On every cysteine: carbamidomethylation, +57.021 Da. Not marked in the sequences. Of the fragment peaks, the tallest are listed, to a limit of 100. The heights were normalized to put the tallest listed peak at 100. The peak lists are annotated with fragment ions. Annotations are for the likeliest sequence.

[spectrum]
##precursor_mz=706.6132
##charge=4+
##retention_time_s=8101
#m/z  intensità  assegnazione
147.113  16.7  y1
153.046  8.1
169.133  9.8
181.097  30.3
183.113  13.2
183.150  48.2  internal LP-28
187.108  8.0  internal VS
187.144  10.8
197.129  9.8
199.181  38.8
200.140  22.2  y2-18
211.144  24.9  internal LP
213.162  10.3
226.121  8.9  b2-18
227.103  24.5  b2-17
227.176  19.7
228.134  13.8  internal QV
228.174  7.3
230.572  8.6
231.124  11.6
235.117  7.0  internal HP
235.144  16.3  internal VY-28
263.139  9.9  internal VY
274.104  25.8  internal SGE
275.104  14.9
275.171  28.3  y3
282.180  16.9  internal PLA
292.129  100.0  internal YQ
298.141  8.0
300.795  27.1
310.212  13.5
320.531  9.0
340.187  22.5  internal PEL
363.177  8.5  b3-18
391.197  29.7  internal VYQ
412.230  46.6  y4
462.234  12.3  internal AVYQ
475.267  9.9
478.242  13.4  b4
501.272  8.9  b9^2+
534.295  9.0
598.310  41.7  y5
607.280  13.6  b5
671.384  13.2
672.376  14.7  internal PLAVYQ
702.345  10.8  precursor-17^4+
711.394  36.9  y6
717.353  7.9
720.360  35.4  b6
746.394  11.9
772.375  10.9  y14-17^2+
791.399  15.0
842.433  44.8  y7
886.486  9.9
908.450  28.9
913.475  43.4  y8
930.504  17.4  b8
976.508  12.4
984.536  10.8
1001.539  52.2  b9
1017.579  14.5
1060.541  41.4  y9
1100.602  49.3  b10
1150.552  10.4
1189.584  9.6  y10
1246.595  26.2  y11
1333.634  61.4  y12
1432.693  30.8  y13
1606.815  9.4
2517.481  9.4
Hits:
* DKHPELPLAVYQVSGEFAMLWHGAK | secure
PTMs: none
Formula: C131H195N33O35S
Share of listed intensity explained: 71%
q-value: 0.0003
Source protein: Delta-aminolevulinic acid dehydratase (Alad, P06214)
Species: Rattus norvegicus
Observed mass: 2822.424 Da
Residues whose order the peaks leave open: D1-P4, P7-L8, Y11-Q12, G23-A24

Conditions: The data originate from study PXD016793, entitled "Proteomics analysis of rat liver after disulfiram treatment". Sample from Rattus norvegicus. Conditions of this sample: strain: Sprague-Dawley; material: liver; treatment: none (standard diet alone); dose: 0 mg/kg body weight; medium: standard diet; time: 12 weeks. Enzyme used for proteolysis: trypsin. Run on Q Exactive, fragmented with HCD.